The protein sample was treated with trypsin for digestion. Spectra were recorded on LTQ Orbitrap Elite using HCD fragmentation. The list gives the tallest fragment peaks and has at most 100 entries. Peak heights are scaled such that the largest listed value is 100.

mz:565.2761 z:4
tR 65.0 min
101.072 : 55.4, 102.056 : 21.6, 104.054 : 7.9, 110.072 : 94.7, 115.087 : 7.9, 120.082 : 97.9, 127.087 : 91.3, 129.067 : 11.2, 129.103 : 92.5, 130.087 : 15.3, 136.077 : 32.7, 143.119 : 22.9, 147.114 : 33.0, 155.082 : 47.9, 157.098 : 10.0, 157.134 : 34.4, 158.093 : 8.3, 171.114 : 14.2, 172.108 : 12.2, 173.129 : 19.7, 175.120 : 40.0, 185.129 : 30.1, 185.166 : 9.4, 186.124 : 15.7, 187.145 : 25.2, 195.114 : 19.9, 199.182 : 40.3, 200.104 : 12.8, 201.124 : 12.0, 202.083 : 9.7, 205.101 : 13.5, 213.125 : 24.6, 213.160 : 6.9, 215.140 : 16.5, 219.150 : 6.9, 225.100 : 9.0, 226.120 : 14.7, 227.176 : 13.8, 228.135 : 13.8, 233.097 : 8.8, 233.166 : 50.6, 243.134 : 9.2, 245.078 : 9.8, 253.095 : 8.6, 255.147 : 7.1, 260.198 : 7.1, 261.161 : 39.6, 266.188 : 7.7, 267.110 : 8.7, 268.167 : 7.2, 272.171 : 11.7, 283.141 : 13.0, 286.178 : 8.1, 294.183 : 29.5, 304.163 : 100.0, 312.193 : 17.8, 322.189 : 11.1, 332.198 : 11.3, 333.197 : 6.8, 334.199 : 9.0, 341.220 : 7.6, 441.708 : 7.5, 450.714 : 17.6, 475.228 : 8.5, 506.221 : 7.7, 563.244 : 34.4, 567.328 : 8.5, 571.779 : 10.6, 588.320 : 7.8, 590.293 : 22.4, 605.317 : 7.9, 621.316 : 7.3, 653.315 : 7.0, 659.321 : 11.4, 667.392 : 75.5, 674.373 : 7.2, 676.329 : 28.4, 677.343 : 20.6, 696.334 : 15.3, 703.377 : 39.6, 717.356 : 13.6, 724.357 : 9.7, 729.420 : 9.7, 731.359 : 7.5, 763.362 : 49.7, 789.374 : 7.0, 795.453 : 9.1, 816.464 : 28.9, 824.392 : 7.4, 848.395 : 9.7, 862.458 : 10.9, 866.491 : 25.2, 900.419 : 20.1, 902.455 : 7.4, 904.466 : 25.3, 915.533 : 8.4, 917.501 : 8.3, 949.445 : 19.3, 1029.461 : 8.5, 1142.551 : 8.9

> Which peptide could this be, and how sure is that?
GPQGSGKEEFVLEHSLGSDER
Confidence: near certain, 99%

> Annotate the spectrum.
101.07 (imm. Q) | 102.06 (imm. E) | 110.07 (imm. H) | 120.08 (imm. F) | 127.09 (a2) | 155.08 (b2) | 158.09 (y1-NH3) | 175.12 (y1) | 202.08 (int(GSG)) | 255.15 (a3) | 283.14 (b3) | 304.16 (y2) | 441.71 (y8-H2O^2+) | 450.71 (y8^2+) | 506.22 (y4) | 563.24 (y5) | 571.78 (y10^2+) | 621.32 (y11^2+) | 659.32 (y18^3+) | 676.33 (y6) | 763.36 (y7) | 900.42 (y8) | 1029.46 (y9) | 1142.55 (y10)

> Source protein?
Mitochondrial escape protein 2 (PRP13, Q5A061), residues 413 to 433; it is shared, with other genes numbering 1.

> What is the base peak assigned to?
Peak at m/z 304.163, assigned y2: the last 2 residues (ER), charge 1+.

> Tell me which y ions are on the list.
y1, y2, y4, y5, y6, y7, y8, y9, y10, y11 and y18.